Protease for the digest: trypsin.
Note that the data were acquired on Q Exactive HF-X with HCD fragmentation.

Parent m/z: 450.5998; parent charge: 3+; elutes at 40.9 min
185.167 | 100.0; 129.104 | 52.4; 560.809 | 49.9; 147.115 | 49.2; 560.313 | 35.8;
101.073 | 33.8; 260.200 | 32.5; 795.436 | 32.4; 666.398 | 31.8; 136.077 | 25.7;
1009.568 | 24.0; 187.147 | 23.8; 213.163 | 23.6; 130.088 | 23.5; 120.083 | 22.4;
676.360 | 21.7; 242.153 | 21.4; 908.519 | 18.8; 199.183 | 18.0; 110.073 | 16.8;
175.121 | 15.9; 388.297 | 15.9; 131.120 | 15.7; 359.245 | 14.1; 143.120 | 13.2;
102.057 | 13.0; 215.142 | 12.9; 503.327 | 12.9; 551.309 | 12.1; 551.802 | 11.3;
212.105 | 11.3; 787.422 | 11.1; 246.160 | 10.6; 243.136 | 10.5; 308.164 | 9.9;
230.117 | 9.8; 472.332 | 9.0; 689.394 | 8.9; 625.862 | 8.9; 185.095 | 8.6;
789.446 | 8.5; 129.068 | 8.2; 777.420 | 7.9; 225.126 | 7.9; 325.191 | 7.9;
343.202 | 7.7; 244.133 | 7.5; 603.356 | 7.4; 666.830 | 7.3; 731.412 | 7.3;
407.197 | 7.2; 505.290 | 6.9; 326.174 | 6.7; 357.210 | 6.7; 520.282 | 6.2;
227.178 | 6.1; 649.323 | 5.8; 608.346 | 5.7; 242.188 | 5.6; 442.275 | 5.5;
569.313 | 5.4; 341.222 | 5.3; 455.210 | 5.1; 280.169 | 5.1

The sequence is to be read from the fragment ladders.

The neutral mass is 1348.778 Da for the 3+ precursor at m/z 450.5998.

Reading from the C-terminal end, the y series starts at water plus a proton (19.018):
y1 147.115: +128.097 = K
y2 260.200: +113.085 = L/I
y3 388.297: +128.097 = K
y4 503.327: +115.030 = D
y5 666.398: +163.071 = Y
y6 795.436: +129.038 = E
y7 908.519: +113.083 = L/I
y8 1009.568: +101.049 = T
Subtracting the last y ion from MH+: 340.22 = a gap, left open

b series | from N-terminus | start H+ (1.007):
b2 213.163: +212.156 = possibly L/I + V (order not shown)
b3 341.222: +128.059 = Q
b4 442.275: +101.053 = T

The steps fix <gap 212.156>QTLEYDKLK, where a mass stands for residues that they leave open. Read L as L or I.

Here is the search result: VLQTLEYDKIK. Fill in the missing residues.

The gap of 212.156 is VL, calculated 212.152.
Its calculated mass is 1348.760 Da, and the precursor gives 1348.778.

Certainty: 0.99
What each peak is:
101.073,Imm-Q
102.057,Imm-E
129.104,y1-18
130.088,y1-17
136.077,Imm-Y
147.115,y1
185.167,a2
187.147,int(TL-28)
212.105,int(QT-18)
213.163,b2
215.142,int(TL)
225.126,int(LE-18)
230.117,int(QT)
242.153,int(LQ)
242.188,y2-18
243.136,int(LE)
244.133,int(DK)
260.200,y2
325.191,y5-17(2+)
341.222,b3
343.202,int(LQT)
388.297,y3
407.197,int(YDK)
442.275,b4
503.327,y4
505.290,y8(2+)
520.282,int(YDKI)
560.313,y9-18(2+)
560.809,y9-17(2+)
569.313,y9(2+)
625.862,y10(2+)
666.398,y5
777.420,y6-18
795.436,y6
908.519,y7
1009.568,y8